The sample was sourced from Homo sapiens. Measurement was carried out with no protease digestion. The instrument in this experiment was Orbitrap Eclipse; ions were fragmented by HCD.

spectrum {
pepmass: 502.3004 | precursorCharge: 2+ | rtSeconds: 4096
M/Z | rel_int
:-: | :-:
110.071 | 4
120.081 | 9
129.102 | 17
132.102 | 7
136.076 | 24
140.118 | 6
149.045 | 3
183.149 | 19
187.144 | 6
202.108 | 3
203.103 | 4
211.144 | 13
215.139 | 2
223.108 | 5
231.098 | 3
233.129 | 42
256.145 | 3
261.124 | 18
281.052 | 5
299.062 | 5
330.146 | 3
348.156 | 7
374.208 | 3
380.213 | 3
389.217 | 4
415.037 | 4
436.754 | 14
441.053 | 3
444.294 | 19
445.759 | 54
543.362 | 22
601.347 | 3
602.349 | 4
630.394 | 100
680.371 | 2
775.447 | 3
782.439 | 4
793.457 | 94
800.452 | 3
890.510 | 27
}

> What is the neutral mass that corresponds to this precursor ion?
Computed: 1002.586 Da. Method: (m/z − 1.00728) × 2.

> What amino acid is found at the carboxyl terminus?
That is leucine or isoleucine (L/I).

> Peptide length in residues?
Residue count: 9.

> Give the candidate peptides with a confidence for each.
LPYSVGRVL
Estimated probability: 0.99
Could also be: -

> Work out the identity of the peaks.
y(1) 132.102 | Imm-Y 136.076 | a(2) 183.149 | b(2) 211.144 | internal PY-CO 233.129 | internal PY 261.124 | internal PYS-H2O 330.146 | internal PYS 348.156 | b(3) 374.208 | b(8)++ 436.754 | y(4) 444.294 | y(8)++ 445.759 | y(5) 543.362 | y(6) 630.394 | y(7)-H2O 775.447 | y(7) 793.457 | y(8) 890.510